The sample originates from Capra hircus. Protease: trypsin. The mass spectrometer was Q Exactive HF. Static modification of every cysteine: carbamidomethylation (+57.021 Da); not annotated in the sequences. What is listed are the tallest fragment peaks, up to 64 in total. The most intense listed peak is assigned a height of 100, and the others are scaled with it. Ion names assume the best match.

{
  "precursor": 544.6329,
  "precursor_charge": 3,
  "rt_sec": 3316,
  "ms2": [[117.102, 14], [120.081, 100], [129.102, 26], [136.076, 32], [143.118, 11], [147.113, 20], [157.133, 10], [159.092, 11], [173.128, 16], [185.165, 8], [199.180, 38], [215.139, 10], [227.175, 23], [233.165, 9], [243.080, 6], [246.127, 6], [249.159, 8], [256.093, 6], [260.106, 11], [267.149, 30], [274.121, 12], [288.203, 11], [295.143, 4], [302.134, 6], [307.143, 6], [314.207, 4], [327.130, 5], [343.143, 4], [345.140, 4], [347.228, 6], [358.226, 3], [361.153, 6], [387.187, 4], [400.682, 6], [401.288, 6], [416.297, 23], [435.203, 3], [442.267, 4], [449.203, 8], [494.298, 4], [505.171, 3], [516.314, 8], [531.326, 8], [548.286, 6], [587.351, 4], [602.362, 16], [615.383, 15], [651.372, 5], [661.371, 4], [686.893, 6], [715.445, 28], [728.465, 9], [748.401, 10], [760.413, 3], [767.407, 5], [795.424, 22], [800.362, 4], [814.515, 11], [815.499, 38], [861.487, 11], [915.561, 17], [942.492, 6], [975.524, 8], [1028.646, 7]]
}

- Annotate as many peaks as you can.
  y1 +K (147.11), y3 +LR (416.30), y4 +D (531.33), y5 +A (602.36), y6 +L (715.45), y6++ (358.23), y7 +V (814.52), y8 +T (915.56), y9 +L (1028.65), y12++ +DSA (651.37), y13++ +A (686.89), b2 +VC (260.11), y1-H2O (129.10), b8-H2O (800.36), internal LTV (314.21), internal ADSA (345.14), internal DSAL (387.19)

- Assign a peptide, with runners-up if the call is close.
  VCADSALTVLADLRK, probability 0.99

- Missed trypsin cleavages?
  Cleavage was missed after R14, for a total of 1.

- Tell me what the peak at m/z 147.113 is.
  m/z 147.113 is labelled y1, which refers to the last residue (K), charge 1+.

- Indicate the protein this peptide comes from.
  Mucin 5B, oligomeric mucus/gel-forming (A0A8C2PP52), residues 373 to 387; number of other genes with the same peptide: 1.